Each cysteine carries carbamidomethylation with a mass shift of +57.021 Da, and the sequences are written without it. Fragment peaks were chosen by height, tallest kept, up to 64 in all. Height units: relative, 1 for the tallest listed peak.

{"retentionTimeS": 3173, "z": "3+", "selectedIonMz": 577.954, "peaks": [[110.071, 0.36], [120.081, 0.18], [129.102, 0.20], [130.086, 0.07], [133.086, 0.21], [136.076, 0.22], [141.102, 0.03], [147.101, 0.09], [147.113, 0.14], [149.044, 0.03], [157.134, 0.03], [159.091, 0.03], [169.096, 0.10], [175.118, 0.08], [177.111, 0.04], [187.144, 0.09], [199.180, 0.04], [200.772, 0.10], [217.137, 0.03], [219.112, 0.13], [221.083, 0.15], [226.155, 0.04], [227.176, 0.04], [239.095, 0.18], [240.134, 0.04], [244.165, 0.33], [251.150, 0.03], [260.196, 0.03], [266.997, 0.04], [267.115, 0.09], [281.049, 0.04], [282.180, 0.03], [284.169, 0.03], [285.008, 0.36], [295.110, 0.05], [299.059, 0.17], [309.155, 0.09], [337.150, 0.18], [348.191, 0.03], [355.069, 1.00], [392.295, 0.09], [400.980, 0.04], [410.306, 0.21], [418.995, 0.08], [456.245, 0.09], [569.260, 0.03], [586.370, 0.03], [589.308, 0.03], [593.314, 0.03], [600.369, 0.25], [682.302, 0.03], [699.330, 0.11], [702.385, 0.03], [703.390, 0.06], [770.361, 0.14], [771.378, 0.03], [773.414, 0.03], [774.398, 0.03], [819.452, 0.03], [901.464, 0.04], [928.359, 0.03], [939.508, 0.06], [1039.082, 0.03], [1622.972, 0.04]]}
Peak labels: y1-18 at 129.102; y1-17 at 130.086; immonium Y at 136.076; y1 at 147.113; y2-18 at 226.155; y2 at 244.165; a2 at 267.115; b2 at 295.110; y4 at 456.245; y6-17 at 682.302; y6 at 699.330; y7 at 770.361
Putative IDs:
1. YMILAPAAMANEPDPK (confidence 90%)
PTMs: none
Explained intensity: 23%
Backbone bonds with an ion: 6 of 15
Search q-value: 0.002
Species: Apis mellifera
Residues whose order the peaks leave open: Y1-M2, I3-M9, N11-E12, P13-D14

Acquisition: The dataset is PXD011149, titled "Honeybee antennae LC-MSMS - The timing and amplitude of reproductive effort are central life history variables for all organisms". The analysed material came from Apis mellifera. Nurse bee antennae homogenized in liquid nitrogen, urea/thiourea/CHAPS lysis, trypsin digestion, high pH reversed-phase fractionation into 7 fractions; nano-LC-MS/MS on Q Exactive HF with EASY-nLC 1200; label-free quantification in PEAKS. Digestion: trypsin.